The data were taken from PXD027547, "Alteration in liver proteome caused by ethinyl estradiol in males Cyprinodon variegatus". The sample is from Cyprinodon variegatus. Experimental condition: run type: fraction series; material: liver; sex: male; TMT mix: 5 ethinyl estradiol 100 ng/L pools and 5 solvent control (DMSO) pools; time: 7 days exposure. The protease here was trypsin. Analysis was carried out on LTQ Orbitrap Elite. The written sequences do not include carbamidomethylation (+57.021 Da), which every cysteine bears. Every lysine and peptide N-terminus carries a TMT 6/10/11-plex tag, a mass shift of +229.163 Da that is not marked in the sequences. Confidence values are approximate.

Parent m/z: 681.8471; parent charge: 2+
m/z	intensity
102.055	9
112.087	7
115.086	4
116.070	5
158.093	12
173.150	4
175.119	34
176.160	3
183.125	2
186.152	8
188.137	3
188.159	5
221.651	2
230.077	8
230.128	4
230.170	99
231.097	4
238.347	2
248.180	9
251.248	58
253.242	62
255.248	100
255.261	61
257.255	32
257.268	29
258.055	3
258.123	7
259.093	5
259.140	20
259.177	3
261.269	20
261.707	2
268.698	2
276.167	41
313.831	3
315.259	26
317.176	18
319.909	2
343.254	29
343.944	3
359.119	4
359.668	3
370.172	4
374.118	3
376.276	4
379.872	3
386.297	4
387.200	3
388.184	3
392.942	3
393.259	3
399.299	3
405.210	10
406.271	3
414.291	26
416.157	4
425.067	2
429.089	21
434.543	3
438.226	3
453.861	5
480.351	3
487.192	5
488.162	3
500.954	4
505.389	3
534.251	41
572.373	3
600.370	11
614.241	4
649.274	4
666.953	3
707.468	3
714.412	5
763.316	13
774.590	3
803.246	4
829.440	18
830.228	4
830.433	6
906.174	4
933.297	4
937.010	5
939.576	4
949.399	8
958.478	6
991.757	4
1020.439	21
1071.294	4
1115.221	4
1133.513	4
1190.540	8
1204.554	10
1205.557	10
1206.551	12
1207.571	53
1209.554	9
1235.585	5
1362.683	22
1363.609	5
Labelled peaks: 175.119 = y1, 276.167 = y2, 405.210 = y3, 534.251 = y4, 649.274 = y5, 763.316 = y6, 949.399 = y7, 1020.439 = y8, 343.254 = b1, 414.291 = b2, 600.370 = b3, 714.412 = b4, 829.440 = b5, 958.478 = b6, 158.093 = y1-17, 259.140 = y2-17, 387.200 = y3-18, 388.184 = y3-17, 315.259 = a1, 386.297 = a2, 572.373 = a3, 1362.683 = parent, 359.119 = NDE internal, 374.118 = DEE internal, 416.157 = WND internal, 487.192 = AWND internal, 488.162 = NDEE internal, 102.055 = imm. E, 112.087 = imm. R-17, 230.170 = cleaved tag
Proposed sequence: IAWNDEETR (confidence 0.99)
Molecular formula: C56[13C]4H92N15[15N]O20 | Explained intensity: 41% | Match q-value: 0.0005